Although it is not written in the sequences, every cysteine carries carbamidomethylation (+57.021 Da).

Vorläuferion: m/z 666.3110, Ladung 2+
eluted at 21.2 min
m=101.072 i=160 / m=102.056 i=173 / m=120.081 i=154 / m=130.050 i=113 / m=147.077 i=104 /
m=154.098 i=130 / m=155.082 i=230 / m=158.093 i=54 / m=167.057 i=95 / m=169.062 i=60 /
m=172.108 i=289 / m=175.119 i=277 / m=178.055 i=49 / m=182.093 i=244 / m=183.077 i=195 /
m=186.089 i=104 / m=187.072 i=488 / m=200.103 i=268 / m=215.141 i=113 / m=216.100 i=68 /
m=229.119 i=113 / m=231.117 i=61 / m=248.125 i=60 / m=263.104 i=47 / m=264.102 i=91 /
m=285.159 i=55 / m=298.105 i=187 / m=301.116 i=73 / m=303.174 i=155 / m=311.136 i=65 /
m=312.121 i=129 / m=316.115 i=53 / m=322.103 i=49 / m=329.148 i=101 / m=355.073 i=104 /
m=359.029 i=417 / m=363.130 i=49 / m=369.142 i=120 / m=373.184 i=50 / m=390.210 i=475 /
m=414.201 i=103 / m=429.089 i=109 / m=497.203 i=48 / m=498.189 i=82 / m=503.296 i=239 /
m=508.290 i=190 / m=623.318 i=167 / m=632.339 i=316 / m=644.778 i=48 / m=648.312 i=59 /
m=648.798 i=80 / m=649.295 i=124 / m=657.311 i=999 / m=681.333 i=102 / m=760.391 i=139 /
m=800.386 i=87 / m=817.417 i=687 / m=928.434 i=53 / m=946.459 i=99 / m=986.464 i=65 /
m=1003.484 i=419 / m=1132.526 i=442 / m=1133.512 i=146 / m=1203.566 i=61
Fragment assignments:
a1: 101.072
imm(E): 102.056
y1-NH3: 158.093
int(EG-H2O): 169.062
a2: 172.108
y1: 175.119
b2-H2O: 182.093
b2-NH3: 183.077
int(GQ): 186.089
int(EG): 187.072
b2: 200.103
int(SQ): 216.100
int(EGE-H2O): 298.105
y2: 303.174
b3-H2O: 311.136
b3-NH3: 312.121
int(EGE): 316.115
b3: 329.148
b4-NH3: 369.142
y3-NH3: 373.184
y3: 390.210
b5-H2O: 497.203
b5-NH3: 498.189
y4: 503.296
y5: 632.339
precursor-H2O²⁺: 657.311
y6: 760.391
y7-NH3: 800.386
y7: 817.417
y8: 946.459
y9-NH3: 986.464
y9: 1003.484
y10: 1132.526
y11: 1203.566
Sequence: QAEGEGQELSQR
P(correct): 99%
Mods: none; Molecular formula: C52H86N18O23; Calculated mass: 1330.6113 Da; Precursor error: -2.9 ppm; Explained intensity: 69%; Bonds covered: 11 of 11; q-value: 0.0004; From protein: S1 motif domain-containing protein (AXG93_4080s1040, A0A176VUZ3)

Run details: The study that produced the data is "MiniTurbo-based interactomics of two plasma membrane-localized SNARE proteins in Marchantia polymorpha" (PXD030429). Species sampled: Marchantia polymorpha. Proteins were subjected to digestion with trypsin. Setup: Q Exactive, HCD.